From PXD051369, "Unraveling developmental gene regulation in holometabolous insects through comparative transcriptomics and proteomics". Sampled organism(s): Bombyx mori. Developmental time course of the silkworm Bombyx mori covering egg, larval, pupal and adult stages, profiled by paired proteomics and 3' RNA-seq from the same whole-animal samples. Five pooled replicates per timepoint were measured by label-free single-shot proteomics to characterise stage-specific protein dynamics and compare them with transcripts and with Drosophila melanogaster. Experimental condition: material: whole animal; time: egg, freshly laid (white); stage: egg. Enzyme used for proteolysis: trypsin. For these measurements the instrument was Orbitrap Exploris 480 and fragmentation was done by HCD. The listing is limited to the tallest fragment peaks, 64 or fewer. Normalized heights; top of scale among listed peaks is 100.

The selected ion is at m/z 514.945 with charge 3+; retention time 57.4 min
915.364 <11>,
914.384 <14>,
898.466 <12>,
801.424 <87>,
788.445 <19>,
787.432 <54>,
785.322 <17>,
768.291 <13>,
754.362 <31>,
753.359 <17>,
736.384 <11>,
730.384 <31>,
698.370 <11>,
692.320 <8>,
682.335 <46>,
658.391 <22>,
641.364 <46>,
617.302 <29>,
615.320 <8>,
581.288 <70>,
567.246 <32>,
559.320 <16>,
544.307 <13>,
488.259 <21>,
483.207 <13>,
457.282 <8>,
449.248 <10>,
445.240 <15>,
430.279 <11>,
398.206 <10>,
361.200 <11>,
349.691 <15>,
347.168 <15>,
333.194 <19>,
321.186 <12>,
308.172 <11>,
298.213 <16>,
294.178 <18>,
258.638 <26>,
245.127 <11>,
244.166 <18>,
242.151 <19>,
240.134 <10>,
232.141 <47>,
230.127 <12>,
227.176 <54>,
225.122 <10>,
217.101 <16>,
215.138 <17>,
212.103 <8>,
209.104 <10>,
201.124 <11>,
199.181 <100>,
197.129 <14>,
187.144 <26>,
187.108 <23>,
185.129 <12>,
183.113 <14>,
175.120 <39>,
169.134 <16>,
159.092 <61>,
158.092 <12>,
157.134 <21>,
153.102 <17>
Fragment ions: 244.166 y2, 445.240 y4, 544.307 y5, 641.364 y6, 321.186 y6^2, 209.104 b2, 230.127 b4^2, 258.638 b5^2, 308.172 b6^2, 698.370 b7-H2O, 349.691 b7-H2O^2, 159.092 imm W
Plausible peptides:
- HALHGVTWPVSNPK [0.99]
Mods: none; Chemical formula: C71H107N21O18; Share of listed intensity explained: 17%; Backbone bonds with an ion: 8 of 13; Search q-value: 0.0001